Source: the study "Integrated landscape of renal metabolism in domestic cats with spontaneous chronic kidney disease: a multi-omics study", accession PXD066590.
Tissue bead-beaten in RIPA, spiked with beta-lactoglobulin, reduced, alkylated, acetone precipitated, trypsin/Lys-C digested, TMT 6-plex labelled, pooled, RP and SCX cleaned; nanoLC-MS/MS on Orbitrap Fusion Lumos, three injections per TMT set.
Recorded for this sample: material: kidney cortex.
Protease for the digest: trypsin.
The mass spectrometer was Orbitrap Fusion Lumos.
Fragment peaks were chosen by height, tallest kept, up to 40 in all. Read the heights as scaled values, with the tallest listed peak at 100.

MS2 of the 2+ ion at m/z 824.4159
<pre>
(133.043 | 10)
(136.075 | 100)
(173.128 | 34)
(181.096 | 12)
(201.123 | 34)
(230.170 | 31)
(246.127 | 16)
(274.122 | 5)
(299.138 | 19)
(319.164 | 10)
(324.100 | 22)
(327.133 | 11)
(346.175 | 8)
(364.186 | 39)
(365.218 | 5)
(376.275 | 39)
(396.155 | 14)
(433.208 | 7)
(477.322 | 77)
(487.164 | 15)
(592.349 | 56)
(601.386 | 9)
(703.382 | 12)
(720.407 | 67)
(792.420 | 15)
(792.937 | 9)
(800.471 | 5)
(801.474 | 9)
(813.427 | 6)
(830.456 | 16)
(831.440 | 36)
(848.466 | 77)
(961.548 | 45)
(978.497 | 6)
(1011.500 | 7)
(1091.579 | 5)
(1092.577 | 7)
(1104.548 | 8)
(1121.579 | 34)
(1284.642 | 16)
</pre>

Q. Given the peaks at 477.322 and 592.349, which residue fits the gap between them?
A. Subtraction gives 115.027, which matches the residue mass of aspartate (D) (115.027).

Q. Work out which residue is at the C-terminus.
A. K, lysine.

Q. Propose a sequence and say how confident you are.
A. SLYYC[Carbamidomethyl]IQQDTK[TMT6plex]
Confidence in the match: 99%
Other possibilities: none close

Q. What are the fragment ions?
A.
133.043	C(cam) immonium
136.075	Y immonium
173.128	a2
201.123	b2
230.170	intact tag
246.127	int(C[Carbamidomethyl]I-CO)
274.122	int(C[Carbamidomethyl]I)
299.138	int(YY-CO)
324.100	int(YC[Carbamidomethyl])
327.133	int(YY)
346.175	b3-H2O
364.186	b3
376.275	y1
477.322	y2
487.164	int(YYC[Carbamidomethyl])
592.349	y3
703.382	y4-NH3
720.407	y4
830.456	y5-H2O
831.440	y5-NH3
848.466	y5
961.548	y6
1104.548	y7-NH3
1121.579	y7
1284.642	y8

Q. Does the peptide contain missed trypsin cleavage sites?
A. No site was missed.

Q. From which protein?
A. Annexin (ANXA2, A0ABI8A2I2), residues 342 to 352.